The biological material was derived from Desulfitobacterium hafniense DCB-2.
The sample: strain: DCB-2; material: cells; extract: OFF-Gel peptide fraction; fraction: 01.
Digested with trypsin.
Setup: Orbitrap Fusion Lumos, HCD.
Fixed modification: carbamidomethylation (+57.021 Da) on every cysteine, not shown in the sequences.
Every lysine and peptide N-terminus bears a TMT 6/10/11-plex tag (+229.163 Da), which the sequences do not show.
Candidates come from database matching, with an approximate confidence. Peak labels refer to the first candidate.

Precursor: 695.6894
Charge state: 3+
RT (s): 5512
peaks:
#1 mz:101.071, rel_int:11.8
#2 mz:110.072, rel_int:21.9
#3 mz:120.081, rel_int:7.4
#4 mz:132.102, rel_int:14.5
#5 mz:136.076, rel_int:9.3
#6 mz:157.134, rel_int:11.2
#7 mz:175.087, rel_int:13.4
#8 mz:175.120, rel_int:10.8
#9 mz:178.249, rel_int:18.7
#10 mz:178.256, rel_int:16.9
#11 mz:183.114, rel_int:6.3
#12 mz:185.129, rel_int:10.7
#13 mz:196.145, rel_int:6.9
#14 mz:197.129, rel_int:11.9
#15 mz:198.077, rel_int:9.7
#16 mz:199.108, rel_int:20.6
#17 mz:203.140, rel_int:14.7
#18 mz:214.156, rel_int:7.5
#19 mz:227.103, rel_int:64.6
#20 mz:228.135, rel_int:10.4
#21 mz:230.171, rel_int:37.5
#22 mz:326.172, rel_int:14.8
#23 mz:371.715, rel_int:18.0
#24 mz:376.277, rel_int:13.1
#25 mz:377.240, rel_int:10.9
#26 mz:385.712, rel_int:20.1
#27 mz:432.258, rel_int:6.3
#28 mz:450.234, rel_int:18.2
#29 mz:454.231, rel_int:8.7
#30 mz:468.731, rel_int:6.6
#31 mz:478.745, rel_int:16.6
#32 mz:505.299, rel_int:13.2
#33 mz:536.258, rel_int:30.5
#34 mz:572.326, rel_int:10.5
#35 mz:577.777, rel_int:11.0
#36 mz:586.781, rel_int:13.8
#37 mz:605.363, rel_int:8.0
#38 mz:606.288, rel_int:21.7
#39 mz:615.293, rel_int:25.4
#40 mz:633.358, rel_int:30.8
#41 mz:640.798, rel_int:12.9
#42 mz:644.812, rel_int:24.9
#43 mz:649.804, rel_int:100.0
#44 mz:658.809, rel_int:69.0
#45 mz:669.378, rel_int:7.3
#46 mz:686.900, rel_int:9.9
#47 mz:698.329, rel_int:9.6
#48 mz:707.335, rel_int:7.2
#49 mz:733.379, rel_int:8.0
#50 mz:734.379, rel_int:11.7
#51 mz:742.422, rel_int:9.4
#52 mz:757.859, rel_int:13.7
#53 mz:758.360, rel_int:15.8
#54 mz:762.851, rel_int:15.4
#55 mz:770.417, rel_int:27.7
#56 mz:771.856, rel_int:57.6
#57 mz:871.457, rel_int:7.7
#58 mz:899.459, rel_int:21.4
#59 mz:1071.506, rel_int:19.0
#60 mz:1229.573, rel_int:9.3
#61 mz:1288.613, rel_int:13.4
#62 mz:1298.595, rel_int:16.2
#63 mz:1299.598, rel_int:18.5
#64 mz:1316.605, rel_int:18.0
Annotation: 101.071: imm Q, 110.072: imm H, 120.081: imm F, 132.102: y1, 185.129: y2-H2O, 199.108: int(PE-CO), 203.140: y2, 227.103: int(PE), 228.135: int(VQ), 230.171: intact tag, 326.172: int(PEV), 377.240: b1, 385.712: b4^2+, 450.234: b5^2+, 454.231: int(PEVQ), 478.745: b6^2+, 505.299: b2, 536.258: b7^2+, 577.777: b8-H2O^2+, 586.781: b8^2+, 605.363: a3, 606.288: b9-H2O^2+, 615.293: b9^2+, 633.358: b3, 649.804: b10-H2O^2+, 658.809: b10^2+, 698.329: b11-H2O^2+, 707.335: b11^2+, 742.422: a4, 762.851: b12-H2O^2+, 770.417: b4, 771.856: b12^2+, 899.459: b5, 1071.506: b7, 1229.573: b9, 1288.613: a10, 1298.595: b10-H2O, 1299.598: b10-H2O 13C, 1316.605: b10
Best candidate: FQQHEGDTGSPEVQIAL
Probability: 99%
Chemical formula: C88[13C]4H142N23[15N]O31
Calculated monoisotopic mass: 2084.0377 Da
Explained intensity: 75%
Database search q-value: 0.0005
Measured neutral mass: 2084.046 Da